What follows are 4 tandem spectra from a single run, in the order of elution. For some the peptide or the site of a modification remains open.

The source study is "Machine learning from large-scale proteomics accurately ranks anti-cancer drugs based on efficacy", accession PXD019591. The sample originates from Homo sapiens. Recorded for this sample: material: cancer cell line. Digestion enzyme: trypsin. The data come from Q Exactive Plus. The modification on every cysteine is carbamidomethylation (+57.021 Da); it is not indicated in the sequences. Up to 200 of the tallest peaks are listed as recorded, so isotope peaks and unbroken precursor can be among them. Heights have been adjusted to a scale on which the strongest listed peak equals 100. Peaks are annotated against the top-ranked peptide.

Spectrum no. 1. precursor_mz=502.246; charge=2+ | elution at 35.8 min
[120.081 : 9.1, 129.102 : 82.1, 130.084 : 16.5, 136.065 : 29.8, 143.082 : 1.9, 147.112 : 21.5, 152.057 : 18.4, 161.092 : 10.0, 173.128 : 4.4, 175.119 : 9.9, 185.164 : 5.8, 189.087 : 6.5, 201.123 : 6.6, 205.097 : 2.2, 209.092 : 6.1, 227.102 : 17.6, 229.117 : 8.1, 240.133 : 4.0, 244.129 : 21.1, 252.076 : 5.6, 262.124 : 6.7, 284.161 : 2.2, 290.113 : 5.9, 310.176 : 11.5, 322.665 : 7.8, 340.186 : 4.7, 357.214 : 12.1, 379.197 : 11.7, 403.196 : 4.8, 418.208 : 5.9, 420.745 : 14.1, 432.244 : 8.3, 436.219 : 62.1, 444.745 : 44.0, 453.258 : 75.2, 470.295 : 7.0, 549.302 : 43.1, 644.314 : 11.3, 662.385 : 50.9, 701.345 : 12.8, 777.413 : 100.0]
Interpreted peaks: y1 +K (147.11), y2 +Y (310.18), b2 +KD (244.13), b3 +I (357.21), b4 +I (470.30), y1-H2O (129.10), y1-NH3 (130.08), y3-H3PO4 (379.20), y4-H3PO4 (436.22), y5-H3PO4 (549.30), y6-H3PO4 (662.39), y7-H3PO4 (777.41), b2-NH3 (227.10), b3-NH3 (340.19), precursor-H3PO4²⁺ (453.26), internal-DI-CO (201.12), internal-DI (229.12)
Putative IDs:
#1 KDIIGS(ph)YK [0.99]
Bonds covered: 5 of 7
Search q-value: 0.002
Taxon: Homo sapiens
Measured neutral mass: 1002.477 Da

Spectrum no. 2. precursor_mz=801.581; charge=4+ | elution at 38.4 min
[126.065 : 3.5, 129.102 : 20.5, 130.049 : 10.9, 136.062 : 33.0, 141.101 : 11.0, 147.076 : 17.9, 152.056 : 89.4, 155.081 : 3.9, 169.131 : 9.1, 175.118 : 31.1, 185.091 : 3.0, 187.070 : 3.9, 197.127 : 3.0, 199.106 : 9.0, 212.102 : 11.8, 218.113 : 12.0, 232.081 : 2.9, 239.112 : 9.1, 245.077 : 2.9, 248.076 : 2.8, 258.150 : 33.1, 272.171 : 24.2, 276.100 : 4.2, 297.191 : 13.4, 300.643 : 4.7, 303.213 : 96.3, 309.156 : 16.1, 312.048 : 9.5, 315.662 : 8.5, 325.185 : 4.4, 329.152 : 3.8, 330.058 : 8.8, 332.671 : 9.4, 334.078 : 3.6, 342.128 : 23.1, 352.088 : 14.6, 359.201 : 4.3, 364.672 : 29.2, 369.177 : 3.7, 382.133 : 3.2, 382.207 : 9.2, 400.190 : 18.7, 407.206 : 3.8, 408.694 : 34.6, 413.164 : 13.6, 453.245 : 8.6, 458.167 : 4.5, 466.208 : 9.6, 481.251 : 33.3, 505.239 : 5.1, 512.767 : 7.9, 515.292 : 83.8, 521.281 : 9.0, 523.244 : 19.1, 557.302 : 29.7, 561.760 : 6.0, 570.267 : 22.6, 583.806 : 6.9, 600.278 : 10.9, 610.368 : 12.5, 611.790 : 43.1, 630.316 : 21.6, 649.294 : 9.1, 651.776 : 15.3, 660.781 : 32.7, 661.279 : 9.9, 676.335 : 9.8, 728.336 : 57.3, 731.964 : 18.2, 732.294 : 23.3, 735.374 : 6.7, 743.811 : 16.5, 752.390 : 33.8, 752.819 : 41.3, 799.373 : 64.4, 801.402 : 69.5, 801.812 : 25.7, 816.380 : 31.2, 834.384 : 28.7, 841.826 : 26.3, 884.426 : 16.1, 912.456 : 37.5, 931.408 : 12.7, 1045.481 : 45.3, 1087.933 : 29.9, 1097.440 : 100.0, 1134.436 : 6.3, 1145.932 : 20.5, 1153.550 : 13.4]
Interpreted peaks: y1 +R (175.12), y2 +K (303.21), y4 +PD (515.29), y4²⁺ (258.15), y5 +D (630.32), y5²⁺ (315.66), y7 +GE (816.38), y7²⁺ (408.69), y8 +D (931.41), y8²⁺ (466.21), b4 (325.19), b5 +Q (453.25), b6 +M(ox) (600.28), b7 +Q (728.34), b8 +A (799.37), b9 +I (912.46), y15-H3PO4²⁺ (841.83), y20-H3PO4²⁺ (1097.44), b8-CH4SO (735.37), a2 (141.10), a4 (297.19), internal-PG (155.08), internal-DA (187.07), internal-ED (245.08), internal-QM(ox) (276.10), internal-PED (342.13), internal-HED (382.13), internal-PGVQ (382.21), internal-PEDA (413.16), internal-PEDAVH (649.29)
Putative IDs:
#1 APGVQM(ox)QAIPEDAVHEDS(ph)GDEDGEDPDKR [0.90]
Bonds covered: 12 of 28
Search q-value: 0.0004
Taxon: Homo sapiens
Measured neutral mass: 3202.295 Da

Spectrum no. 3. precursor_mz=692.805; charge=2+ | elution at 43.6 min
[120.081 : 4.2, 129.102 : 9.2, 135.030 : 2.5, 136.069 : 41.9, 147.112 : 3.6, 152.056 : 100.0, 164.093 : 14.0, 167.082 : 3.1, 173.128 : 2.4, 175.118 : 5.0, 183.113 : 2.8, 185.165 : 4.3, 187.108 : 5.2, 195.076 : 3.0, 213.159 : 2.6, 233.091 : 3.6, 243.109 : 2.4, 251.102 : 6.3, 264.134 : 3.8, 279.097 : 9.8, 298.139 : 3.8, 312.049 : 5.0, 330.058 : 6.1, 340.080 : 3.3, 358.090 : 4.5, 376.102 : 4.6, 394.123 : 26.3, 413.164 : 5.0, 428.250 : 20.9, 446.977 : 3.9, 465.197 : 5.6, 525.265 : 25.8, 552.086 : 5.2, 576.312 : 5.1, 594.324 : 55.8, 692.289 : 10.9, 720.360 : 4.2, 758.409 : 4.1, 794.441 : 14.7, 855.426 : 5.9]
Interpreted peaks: y1 +K (147.11), y4 +PPS (428.25), b2 +YD (279.10), b3 +D (394.12), y1-H2O (129.10), y6-H3PO4 (594.32), y8-H3PO4 (794.44), a2 (251.10)
Putative IDs:
#1 YDDVTVPS(ph)PPSK [0.80]
Measured neutral mass: 1383.595 Da

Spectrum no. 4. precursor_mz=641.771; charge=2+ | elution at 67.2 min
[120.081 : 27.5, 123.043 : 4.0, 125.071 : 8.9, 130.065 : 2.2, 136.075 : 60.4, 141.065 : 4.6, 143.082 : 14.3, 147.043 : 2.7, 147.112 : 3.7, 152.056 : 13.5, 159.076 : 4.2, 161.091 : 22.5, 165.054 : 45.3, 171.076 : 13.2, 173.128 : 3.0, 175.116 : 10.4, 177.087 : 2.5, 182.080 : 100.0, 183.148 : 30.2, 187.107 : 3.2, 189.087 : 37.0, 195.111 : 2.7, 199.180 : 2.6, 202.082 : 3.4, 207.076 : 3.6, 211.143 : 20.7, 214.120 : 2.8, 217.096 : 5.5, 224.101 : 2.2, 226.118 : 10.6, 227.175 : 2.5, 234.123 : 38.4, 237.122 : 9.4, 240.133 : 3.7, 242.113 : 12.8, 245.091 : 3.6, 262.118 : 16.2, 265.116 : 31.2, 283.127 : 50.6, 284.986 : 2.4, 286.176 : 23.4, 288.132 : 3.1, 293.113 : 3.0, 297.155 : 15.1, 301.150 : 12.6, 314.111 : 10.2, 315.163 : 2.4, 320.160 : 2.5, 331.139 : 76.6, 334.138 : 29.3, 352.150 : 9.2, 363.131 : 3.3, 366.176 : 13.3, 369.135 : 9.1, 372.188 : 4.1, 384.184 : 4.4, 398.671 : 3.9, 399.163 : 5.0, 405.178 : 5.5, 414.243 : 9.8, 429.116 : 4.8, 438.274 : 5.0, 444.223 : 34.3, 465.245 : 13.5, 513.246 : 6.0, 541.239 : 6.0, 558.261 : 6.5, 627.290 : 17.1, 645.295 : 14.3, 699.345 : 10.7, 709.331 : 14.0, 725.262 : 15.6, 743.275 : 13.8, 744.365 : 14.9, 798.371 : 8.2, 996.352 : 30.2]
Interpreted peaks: y1 +Y (182.08), y2 +T (283.13), y6 (627.29), b2 +NF (262.12), b3 +S(ph) (429.12), b6 +INS (743.28), y2-H2O (265.12), y3-H2O (352.15), b2-NH3 (245.09), b3-H3PO4 (331.14), b4-H3PO4 (444.22), b5-H3PO4 (558.26), b6-H3PO4 (645.30), b6-H2O (725.26), b7-H3PO4 (744.37), a2 (234.12), internal-AS-H2O (141.07), internal-AS (159.08), internal-ST-CO (161.09), internal-ST-H2O (171.08), internal-SV (187.11), internal-ST (189.09), internal-NS (202.08), internal-INS-H2O (297.16), internal-NSV (301.15), internal-INS (315.16), internal-NSVA (372.19), Imm-F (120.08), Imm-Y (136.08)
Putative IDs:
#1 NFS(ph)INSVASTY [0.99]
Bonds covered: 6 of 10
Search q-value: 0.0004
Taxon: Homo sapiens
Measured neutral mass: 1281.527 Da